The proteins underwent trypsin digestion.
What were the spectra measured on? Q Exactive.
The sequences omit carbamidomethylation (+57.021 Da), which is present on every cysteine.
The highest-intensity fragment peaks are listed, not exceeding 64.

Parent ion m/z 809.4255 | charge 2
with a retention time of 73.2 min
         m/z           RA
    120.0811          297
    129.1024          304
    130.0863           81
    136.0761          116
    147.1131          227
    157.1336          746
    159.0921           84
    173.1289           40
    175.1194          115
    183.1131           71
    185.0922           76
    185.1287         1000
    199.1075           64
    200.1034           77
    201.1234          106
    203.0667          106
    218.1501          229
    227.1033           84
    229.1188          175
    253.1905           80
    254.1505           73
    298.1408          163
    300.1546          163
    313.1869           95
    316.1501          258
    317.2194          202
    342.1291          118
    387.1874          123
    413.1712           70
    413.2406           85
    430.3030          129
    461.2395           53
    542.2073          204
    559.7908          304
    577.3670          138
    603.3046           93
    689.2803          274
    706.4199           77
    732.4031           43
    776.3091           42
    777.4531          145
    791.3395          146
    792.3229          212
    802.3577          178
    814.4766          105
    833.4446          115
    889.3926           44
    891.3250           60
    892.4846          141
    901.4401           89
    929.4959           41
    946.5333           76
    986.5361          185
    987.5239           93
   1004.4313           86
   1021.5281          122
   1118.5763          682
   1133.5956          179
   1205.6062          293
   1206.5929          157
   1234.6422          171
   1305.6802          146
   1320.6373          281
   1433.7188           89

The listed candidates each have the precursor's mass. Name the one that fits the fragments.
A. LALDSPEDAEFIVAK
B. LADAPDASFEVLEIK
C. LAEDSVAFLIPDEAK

A, that is, LALDSPEDAEFIVAK. Number of matched b and y ions: 17 for A, 4 for B and 4 for C.

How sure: 0.99
Explained peaks: 120.0811 -> imm F, 129.1024 -> y1-H2O, 130.0863 -> y1-NH3, 147.1131 -> y1, 157.1336 -> a2, 185.0922 -> int SP, 185.1287 -> b2, 199.1075 -> int PE-CO, 201.1234 -> y2-NH3, 203.0667 -> int DS, 218.1501 -> y2, 227.1033 -> int PE, 229.1188 -> int LD, 298.1408 -> int LDS-H2O, 300.1546 -> int ALD, 316.1501 -> int LDS, 317.2194 -> y3, 342.1291 -> int PED, 387.1874 -> int ALDS, 413.2406 -> b4, 430.3030 -> y4, 461.2395 -> int AEFI, 542.2073 -> int PEDAE, 559.7908 -> y10^2+, 577.3670 -> y5, 603.3046 -> y11^2+, 689.2803 -> int PEDAEF, 706.4199 -> y6, 777.4531 -> y7, 892.4846 -> y8, 1021.5281 -> y9, 1118.5763 -> y10, 1205.6062 -> y11, 1320.6373 -> y12, 1433.7188 -> y13